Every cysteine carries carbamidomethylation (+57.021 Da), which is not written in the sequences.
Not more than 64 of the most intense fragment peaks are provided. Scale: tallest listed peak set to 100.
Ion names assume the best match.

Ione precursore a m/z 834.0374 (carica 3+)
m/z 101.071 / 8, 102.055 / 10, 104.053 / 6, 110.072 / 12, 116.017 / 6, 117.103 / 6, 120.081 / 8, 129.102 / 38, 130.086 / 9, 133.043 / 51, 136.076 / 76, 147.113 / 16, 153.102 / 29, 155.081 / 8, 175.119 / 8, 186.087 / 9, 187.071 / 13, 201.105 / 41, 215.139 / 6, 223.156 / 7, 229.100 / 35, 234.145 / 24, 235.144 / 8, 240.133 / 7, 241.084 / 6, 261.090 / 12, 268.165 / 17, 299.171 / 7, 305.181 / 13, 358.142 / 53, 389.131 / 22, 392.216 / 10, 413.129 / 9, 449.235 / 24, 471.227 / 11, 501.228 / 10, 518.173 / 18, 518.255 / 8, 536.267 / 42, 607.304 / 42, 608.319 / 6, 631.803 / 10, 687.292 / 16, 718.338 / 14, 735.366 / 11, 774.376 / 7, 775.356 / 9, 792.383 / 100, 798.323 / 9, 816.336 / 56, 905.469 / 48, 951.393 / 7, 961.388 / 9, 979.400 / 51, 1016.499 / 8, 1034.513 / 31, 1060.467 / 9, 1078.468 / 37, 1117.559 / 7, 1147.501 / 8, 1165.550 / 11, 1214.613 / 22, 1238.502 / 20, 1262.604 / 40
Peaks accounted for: {"y1+ +K": 147.113, "y2+ +S": 234.145, "y3+ +A": 305.181, "y4+ +S": 392.216, "y5+ +G": 449.235, "y6+ +S": 536.267, "y7+ +A": 607.304, "y8+ +Q": 735.366, "y9+ +G": 792.383, "y10+ +L": 905.469, "y11+ +E": 1034.513, "y12+ +M": 1165.550, "y13+ +P": 1262.604, "y13++": 631.803, "b4+": 501.228, "b6+ +GE": 687.292, "b7+ +E": 816.336, "b8+ +Y": 979.400, "b9+ +V": 1078.468, "b10+ +C": 1238.502, "b13++ +PME": 798.323, "y1-H2O+": 129.102, "y1-NH3+": 130.086, "y6-H2O+": 518.255, "y8-NH3+": 718.338, "y9-H2O+": 774.376, "y9-NH3+": 775.356, "y11-H2O+": 1016.499, "b2-NH3+": 240.133, "b2-H2O++": 120.081, "b8-H2O+": 961.388, "internal GQ": 186.087, "internal GE": 187.071, "internal PM-CO": 201.105, "internal PM": 229.100, "internal ME": 261.090, "internal LGQ": 299.171, "internal PME": 358.142, "internal CPM": 389.131, "internal PMEL": 471.227, "internal CPME": 518.173, "imm(Q)": 101.071, "imm(E)": 102.055, "imm(M)": 104.053, "imm(C(cam))": 133.043, "imm(Y)": 136.076}
Peptide: KQEDGEEYVCPMELGQASGSASK (prob. 99%)
Molecular formula: C102H162N28O41S2
Monoisotopic mass: 2499.0894 Da
Error: +0.4 ppm
Backbone bonds with an ion: 18 of 22
Species: Homo sapiens
Precursor neutral mass: 2499.090 Da

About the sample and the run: The material is from Homo sapiens. Recorded for this sample: strain: SW480; material: colon carcinoma cells; treatment: KP1537; extract: cytoplasmic fraction; method: shotgun LC-MS/MS, Q Exactive. Proteins were subjected to digestion with trypsin. Which fragmentation method? HCD.